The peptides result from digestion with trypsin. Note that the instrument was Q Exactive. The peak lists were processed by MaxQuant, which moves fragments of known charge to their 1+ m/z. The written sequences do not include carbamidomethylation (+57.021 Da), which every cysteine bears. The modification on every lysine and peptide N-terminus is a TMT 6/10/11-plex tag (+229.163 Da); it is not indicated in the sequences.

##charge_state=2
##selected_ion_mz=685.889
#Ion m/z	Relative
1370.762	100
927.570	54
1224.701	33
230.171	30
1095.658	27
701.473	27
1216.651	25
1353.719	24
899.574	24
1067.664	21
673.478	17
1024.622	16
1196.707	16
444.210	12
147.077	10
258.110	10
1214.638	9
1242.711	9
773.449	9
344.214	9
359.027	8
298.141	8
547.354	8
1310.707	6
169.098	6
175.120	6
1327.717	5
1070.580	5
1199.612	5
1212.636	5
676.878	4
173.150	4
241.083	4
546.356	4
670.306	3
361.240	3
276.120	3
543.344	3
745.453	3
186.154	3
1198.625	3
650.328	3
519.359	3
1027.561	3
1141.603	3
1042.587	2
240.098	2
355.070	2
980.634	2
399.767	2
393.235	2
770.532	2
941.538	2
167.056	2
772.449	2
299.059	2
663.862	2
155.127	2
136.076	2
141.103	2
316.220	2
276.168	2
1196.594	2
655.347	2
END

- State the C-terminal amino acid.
  Glutamine (Q).

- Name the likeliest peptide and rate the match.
  NKPEPAEQ (99%)

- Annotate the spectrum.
  147.08: y1 | 276.12: y2 | 444.21: y4 | 670.31: y6 | 1027.56: y7 | 344.21: b1 | 701.47: b2 | 927.57: b4 | 1024.62: b5 | 1095.66: b6 | 1224.70: b7 | 258.11: y2-H2O | 316.22: a1 | 673.48: a2 | 770.53: a3 | 899.57: a4 | 1067.66: a6 | 1196.71: a7 | 676.88: parent-H2O(2+) | 298.14: int EPA | 230.17: whole tag